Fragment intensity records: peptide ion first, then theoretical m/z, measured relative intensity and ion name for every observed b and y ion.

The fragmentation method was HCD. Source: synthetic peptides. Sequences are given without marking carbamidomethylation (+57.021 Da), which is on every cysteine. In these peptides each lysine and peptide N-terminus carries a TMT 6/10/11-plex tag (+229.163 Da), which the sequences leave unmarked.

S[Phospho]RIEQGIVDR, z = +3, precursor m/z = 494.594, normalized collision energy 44
175.119 = 100 [y1]
559.320 = 24 [y5]
389.214 = 23 [y3]
290.146 = 10 [y2]
687.378 = 9 [y6]
816.421 = 7 [y7]
502.298 = 6 [y4]
929.505 = 5 [y8]
277.138 = 3 [b2++]
490.742 = 3 [b6++]
398.202 = 2 [b4++]
596.818 = 2 [b8++]
397.169 = 1 [b1]
543.307 = 1 [y9++]

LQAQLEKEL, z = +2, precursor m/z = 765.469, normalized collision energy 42
343.254 = 100 [b1]
471.313 = 96 [b2]
670.409 = 78 [b4]
618.402 = 50 [y3]
542.350 = 47 [b3]
747.445 = 35 [y4]
783.493 = 32 [b5]
912.535 = 29 [b6]
860.529 = 28 [y5]
1059.625 = 17 [y7]
635.400 = 13 [b7++]
1187.683 = 13 [y8]
699.922 = 12 [b8++]
988.588 = 12 [y6]

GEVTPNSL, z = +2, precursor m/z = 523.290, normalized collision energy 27
616.350 = 100 [b4]
430.230 = 23 [y4]
827.446 = 20 [b6]
219.134 = 15 [y2]
515.303 = 14 [b3]
132.102 = 5 [y1]
416.234 = 3 [b2]
914.478 = 3 [b7]
531.277 = 2 [y5]